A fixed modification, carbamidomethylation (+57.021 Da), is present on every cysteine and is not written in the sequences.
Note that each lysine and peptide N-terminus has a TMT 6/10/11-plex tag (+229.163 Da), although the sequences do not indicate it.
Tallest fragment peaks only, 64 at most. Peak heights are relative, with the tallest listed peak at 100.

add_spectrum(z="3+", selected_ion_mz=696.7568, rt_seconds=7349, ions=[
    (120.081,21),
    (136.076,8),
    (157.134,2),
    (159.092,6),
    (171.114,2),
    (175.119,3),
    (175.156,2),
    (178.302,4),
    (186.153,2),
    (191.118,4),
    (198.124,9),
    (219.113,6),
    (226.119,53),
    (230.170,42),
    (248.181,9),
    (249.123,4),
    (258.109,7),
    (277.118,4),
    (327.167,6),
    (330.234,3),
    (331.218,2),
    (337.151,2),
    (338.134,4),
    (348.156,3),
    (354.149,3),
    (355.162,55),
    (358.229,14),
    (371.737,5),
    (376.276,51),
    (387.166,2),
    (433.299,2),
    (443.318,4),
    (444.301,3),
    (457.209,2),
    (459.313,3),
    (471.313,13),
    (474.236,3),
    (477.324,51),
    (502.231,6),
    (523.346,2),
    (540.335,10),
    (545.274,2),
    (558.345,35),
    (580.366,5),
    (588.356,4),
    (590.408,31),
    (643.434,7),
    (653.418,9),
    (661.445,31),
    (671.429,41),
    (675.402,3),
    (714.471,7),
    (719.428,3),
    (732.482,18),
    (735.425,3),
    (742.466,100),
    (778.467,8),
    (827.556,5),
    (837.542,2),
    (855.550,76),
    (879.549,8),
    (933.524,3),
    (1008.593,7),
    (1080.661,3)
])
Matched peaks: 120.08 imm(F), 191.12 internal FA-28, 198.12 internal PQ-28, 219.11 internal FA, 226.12 internal PQ, 230.17 intact tag, 249.12 internal EF-28, 258.11 internal QE, 277.12 internal EF, 330.23 a1, 337.15 internal PQE-18, 348.16 internal EFA, 355.16 internal PQE, 358.23 b1, 376.28 y1, 443.32 a2, 459.31 y2-18, 471.31 b2, 477.32 y2, 502.23 internal PQEF, 540.34 b3-18, 558.35 b3, 590.41 y3, 643.43 y4-18, 653.42 b4-18, 661.45 y4, 671.43 b4, 714.47 y5-18, 732.48 y5, 742.47 b5, 827.56 a6, 837.54 b6-18, 855.55 b6, 879.55 y6, 1008.59 y7, 1080.66 b8
ID: QLSIALPQEFAALTK 99%
Mods: only the fixed ones
Elemental formula: C91[13C]8H164N20[15N]2O26
Calculated monoisotopic mass: 2087.2396 Da
Error: +4.3 ppm
Matched intensity: 87%
Bond coverage: 13 of 14
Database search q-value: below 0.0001
Taxon: Mus musculus
Order not fixed by the main ion series: P7-Q8

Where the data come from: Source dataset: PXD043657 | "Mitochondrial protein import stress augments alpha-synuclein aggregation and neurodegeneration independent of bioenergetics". Organism: Mus musculus. The digest was prepared with trypsin. The instrument used was Orbitrap Fusion Lumos.